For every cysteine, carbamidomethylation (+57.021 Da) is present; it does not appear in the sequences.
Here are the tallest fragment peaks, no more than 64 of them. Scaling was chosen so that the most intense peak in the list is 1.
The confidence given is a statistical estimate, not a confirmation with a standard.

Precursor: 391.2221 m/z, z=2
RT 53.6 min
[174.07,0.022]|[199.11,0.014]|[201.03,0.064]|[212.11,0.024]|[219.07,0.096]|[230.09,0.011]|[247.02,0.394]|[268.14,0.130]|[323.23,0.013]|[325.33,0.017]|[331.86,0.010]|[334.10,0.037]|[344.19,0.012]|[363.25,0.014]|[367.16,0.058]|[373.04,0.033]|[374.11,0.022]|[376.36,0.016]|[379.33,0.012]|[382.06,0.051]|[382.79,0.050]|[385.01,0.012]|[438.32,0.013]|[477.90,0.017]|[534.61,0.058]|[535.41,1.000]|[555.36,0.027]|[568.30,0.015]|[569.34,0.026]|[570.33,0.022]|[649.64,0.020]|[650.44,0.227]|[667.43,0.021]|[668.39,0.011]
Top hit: MDPILGK(+8.01)
Posterior probability: 99%
Calculated monoisotopic mass: 780.4295 Da; Share of listed intensity explained: 74%; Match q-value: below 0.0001; Order taken from the database: P3-L5, G6-K7
Peak labels: 212.11 -> y2; 219.07 -> a2; 247.02 -> b2; 268.14 -> y5^2+; 535.41 -> y5; 570.33 -> b5; 650.44 -> y6

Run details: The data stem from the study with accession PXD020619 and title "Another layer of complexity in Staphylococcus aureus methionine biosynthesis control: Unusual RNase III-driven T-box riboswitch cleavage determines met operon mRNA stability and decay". Derived from Staphylococcus aureus subsp. aureus str. Newman. The study examines how a T-box riboswitch and RNase III/RNase J-mediated RNA decay control the methionine biosynthesis operon metICFE-mdh in Staphylococcus aureus. For proteomics, bacteria grown in chemically defined medium without methionine were given methionine and sampled over time, both for label-free protein quantification and for protein half-life determination by a SILAC-style heavy/light arginine and lysine medium switch. The digestion used trypsin. Fragmentation type: CID. Fragment m/z values are accurate only to about 0.5.